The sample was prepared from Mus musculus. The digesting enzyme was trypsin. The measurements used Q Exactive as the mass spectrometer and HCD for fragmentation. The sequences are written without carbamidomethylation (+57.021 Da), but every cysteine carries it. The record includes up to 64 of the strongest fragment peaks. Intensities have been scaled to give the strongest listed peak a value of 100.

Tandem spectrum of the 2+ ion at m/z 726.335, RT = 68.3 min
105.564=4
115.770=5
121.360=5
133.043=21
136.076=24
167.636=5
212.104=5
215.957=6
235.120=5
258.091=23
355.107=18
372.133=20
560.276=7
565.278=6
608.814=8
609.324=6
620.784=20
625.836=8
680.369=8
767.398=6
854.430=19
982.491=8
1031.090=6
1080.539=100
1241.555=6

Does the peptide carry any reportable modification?
Negative.

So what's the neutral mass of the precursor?
1450.655 Da [(m/z − 1.00728) × 2].

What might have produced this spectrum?
NPCPESSASFLSR (99%)

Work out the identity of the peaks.
133.04 -> imm. C(cam); 212.10 -> b2; 258.09 -> int(PC); 355.11 -> b3-NH3; 372.13 -> b3; 609.32 -> y5; 620.78 -> y11^2+; 680.37 -> y6; 767.40 -> y7; 854.43 -> y8; 1080.54 -> y10

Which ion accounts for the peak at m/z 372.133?
The peak at m/z 372.133 is assigned to b3, which represents the first 3 residues (NPC), charge 1+.

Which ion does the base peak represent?
m/z 1080.539: y10, the last 10 residues (PESSASFLSR), charge 1+.

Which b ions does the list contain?
b2 and b3.

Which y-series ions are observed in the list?
y5, y6, y7, y8, y10 and y11.